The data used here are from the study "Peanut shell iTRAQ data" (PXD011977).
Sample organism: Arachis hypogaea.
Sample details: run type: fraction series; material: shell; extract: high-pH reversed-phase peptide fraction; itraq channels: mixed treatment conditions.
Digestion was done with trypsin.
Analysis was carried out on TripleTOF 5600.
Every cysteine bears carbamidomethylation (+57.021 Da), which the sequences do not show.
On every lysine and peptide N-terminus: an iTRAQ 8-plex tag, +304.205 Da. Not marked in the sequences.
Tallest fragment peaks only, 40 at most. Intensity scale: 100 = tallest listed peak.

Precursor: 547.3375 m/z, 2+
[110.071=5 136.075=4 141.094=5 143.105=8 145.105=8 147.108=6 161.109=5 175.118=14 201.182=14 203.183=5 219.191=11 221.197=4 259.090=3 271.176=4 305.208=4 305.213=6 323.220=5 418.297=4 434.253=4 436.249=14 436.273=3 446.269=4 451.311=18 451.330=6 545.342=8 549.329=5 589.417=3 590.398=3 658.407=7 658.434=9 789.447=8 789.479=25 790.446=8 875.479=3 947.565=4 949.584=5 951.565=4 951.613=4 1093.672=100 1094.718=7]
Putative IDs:
- MIVGTLR (prob. 90%)
- MLGSLIR (prob. 10%)
More than one sequence is compatible with the scan.
Modified residues: only the fixed ones; Chemical formula: C41[13C]7H88N13[15N]O12S; Intensity explained: 17%; Backbone bonds with an ion: 4 of 6; Observed mass: 1092.660 Da; Order taken from the database: G4-L6
Annotation (first sequence):
ion	m/z
y1 +R	175.12
y4 +GTL	446.27
y5 +V	545.34
y6 +I	658.43
b1 +M	436.25
b2 +I	549.33
y2-NH3	271.18
intact tag	305.21